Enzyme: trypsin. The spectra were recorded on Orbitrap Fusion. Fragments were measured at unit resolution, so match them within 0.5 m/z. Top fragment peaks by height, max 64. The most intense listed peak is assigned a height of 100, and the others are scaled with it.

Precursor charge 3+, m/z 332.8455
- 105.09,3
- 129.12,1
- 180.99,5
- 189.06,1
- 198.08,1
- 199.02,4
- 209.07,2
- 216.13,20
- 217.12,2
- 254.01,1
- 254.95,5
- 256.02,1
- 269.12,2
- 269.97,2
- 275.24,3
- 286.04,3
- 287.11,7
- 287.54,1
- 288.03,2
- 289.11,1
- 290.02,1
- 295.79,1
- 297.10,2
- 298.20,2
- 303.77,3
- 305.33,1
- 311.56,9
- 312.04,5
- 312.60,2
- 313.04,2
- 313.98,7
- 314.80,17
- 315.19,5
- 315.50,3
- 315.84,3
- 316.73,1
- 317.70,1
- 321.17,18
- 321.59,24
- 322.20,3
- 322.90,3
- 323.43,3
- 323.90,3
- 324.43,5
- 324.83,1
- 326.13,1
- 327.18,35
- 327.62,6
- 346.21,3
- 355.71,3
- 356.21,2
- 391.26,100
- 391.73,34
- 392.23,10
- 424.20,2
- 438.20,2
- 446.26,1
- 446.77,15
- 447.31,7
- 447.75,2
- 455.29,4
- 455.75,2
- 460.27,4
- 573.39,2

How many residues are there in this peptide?
It contains 10 residues.

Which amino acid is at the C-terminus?
Lysine (K)

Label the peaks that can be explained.
y3 275.24, y4 346.21, y5 460.27, y6 573.39, y7++ 355.71, y8++ 391.26, y9++ 455.29, b2 216.13, b4 424.20, parent-H2O+++ 327.18

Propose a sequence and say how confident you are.
#1 SQAHINAGAK (confidence 0.99)

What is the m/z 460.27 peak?
m/z 460.27 is identified as y5, representing the last 5 residues (NAGAK), charge 1+.